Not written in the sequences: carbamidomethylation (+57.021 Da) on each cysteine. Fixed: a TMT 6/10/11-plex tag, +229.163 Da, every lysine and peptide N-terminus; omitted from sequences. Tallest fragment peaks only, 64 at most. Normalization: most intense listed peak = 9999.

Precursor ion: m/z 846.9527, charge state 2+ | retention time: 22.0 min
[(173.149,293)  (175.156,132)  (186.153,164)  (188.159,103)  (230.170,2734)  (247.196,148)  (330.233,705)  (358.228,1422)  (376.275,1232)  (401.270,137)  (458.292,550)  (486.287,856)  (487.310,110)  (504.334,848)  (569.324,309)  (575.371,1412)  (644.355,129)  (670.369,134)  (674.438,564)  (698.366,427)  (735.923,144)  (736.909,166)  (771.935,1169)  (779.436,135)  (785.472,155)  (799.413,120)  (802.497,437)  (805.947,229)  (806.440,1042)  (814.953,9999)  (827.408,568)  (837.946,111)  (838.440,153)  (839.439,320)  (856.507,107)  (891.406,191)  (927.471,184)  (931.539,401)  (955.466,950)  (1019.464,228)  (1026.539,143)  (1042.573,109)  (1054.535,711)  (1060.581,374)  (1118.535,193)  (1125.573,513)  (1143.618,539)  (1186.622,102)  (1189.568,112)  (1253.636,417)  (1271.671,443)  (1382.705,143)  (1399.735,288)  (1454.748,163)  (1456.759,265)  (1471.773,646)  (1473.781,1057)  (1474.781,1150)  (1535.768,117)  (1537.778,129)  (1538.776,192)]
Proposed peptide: QQM[+15.9949]EEQVAQK - 0.99
PTMs: oxidation on M3
Theoretical neutral mass: 1691.8918 Da
Precursor error: -0.6 ppm
Intensity explained: 75%
Backbone bonds with an ion: 9 of 9
Protein match: Switching B-cell complex subunit SWAP70 (Swap70, D3ZRE7)
Location: 435-444
Residues whose order the peaks leave open: none
Peak labels:
intact tag: 230.17
a1: 330.23
b1: 358.23
y1: 376.28
a2: 458.29
b2: 486.29
y2-NH3: 487.31
y2: 504.33
b3-CH4SO: 569.32
y3: 575.37
y4: 674.44
b4-CH4SO: 698.37
y5-NH3: 785.47
y5: 802.50
p-CH4SO++: 814.95
b5-CH4SO: 827.41
p-H2O++: 837.95
p-NH3++: 838.44
b5: 891.41
y6: 931.54
b6-CH4SO: 955.47
b6: 1019.46
y7-H2O: 1042.57
b7-CH4SO: 1054.54
y7: 1060.58
b7: 1118.54
b8-CH4SO: 1125.57
y8-CH4SO: 1143.62
b8: 1189.57
b9-CH4SO: 1253.64
y9-CH4SO: 1271.67

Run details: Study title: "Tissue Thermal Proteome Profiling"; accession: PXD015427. Sample from Rattus norvegicus. Protease for the digest: trypsin. Peptides were fragmented with HCD and the spectra were recorded on Q Exactive.